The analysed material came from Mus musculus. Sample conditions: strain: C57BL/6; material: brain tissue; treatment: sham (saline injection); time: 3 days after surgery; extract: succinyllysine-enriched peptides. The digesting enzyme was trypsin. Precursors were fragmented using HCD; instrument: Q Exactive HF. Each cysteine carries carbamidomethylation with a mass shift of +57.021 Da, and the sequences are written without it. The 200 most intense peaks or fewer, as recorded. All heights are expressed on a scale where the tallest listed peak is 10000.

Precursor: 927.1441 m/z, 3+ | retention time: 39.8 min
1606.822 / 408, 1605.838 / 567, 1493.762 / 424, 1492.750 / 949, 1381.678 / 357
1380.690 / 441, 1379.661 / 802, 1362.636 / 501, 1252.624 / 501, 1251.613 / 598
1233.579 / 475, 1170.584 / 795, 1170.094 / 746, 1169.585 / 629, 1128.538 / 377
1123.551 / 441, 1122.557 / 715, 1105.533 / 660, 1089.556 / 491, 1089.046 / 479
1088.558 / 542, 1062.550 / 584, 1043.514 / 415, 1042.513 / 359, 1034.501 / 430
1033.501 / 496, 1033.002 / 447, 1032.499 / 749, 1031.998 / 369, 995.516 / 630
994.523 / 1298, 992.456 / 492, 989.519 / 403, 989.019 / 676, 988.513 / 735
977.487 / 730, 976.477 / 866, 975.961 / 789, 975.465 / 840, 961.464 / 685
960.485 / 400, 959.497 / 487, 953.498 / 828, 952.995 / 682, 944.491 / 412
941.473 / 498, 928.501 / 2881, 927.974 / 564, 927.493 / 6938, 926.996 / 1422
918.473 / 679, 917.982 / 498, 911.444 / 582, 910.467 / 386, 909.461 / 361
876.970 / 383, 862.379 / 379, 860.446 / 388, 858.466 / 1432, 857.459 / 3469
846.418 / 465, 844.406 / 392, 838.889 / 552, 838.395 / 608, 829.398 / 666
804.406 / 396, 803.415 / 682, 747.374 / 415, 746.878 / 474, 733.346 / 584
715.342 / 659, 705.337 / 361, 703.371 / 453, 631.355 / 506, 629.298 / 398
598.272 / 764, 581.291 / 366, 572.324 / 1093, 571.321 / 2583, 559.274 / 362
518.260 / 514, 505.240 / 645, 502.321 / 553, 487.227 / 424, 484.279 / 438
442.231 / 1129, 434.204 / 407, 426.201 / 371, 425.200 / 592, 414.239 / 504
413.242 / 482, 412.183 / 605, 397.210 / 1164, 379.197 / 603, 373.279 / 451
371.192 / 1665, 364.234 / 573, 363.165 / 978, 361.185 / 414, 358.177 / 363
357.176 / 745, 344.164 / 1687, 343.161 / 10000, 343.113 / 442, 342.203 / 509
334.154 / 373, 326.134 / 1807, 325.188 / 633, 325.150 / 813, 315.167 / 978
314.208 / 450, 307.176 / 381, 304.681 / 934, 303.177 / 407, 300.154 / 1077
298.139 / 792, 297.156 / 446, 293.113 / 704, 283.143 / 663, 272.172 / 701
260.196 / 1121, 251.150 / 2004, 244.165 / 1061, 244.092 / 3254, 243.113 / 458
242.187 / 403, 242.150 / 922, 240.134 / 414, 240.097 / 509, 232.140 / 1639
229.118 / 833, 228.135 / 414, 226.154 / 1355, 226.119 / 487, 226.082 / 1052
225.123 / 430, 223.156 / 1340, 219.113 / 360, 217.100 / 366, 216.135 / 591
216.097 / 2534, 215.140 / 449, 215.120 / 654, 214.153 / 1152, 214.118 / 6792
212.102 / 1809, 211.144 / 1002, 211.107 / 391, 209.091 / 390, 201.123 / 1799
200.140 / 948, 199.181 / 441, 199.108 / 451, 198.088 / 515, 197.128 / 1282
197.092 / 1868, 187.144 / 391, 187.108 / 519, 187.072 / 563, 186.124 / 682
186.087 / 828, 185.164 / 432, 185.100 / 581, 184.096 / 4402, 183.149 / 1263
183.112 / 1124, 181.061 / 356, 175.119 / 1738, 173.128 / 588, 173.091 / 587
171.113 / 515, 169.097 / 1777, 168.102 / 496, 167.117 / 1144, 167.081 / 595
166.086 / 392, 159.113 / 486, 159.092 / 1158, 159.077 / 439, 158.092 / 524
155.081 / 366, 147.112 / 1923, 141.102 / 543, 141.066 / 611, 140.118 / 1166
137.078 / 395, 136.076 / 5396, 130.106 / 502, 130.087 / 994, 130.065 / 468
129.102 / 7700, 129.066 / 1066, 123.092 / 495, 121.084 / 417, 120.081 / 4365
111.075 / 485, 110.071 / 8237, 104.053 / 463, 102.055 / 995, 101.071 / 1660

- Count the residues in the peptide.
  23 amino acid residues.

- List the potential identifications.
  VNEVSQFAAK[Succinyl]LIQEQHPEEELIK
P(correct): 99%
Competing matches: none found

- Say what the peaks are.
  101.071 immonium Q, 102.055 immonium E, 110.071 immonium H, 111.075 immonium H M+1, 120.081 immonium F, 121.084 immonium F M+1, 129.102 y1-H2O, 130.087 y1-NH3, 130.106 y1-H2O M+1, 147.112 y1, 186.124 a2, 187.144 y3^2, 197.092 b2-NH3, 214.118 b2, 215.120 b2 M+1, 242.187 y2-H2O, 260.196 y2, 307.176 y5-H2O^2, 315.167 a3, 325.150 b3-H2O, 326.134 b3-NH3, 343.161 b3, 344.164 b3 M+1, 363.165 internal-SQF, 371.192 internal-AAK[Succinyl], 373.279 y3, 425.200 b4-NH3, 434.204 internal-SQFA, 442.231 b4, 502.321 y4, 518.260 internal-FAAK[Succinyl], 598.272 internal-PEEEL, 631.355 y5, 746.878 y12^2, 747.374 y12^2 M+1, 803.415 y13^2, 857.459 y7, 858.466 y7 M+1, 944.491 y15-NH3^2, 952.995 y15^2, 953.498 y15^2 M+1, 988.513 y16^2, 989.019 y16^2 M+1, 989.519 y16^2 M+2, 994.523 y8, 1105.533 y9-NH3, 1122.557 y9, 1123.551 y9 M+1, 1169.585 y19^2, 1170.094 y19^2 M+1, 1233.579 y10-H2O, 1251.613 y10, 1252.624 y10 M+1, 1362.636 y11-NH3, 1379.661 y11, 1492.750 y12, 1493.762 y12 M+1, 1605.838 y13

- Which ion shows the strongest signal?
  Identity of m/z 343.161: b3 - the first 3 residues (VNE), charge 1+.